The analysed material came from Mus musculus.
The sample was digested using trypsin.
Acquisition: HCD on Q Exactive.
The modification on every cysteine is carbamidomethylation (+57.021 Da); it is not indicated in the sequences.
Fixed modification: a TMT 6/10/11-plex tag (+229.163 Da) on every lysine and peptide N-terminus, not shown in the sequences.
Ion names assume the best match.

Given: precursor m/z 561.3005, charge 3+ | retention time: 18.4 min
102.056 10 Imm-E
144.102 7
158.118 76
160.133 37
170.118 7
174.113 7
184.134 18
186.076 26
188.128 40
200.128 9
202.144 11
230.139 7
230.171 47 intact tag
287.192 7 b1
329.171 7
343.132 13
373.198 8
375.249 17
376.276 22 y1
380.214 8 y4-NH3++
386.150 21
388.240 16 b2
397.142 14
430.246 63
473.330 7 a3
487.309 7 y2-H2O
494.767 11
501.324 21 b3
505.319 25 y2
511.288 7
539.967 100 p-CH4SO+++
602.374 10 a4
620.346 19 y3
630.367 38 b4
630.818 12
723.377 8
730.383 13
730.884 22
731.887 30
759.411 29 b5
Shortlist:
1. GTLEEM[Oxidation]RDEK (0.99)
Molecular formula: C64[13C]8H122N16[15N]2O25S | Theoretical neutral mass: 1680.8758 Da | Precursor mass error: +2.3 ppm | Protein match: Myosin-4 (Myh4, Q5SX39) | Location: 775-784 | Organism: Mus musculus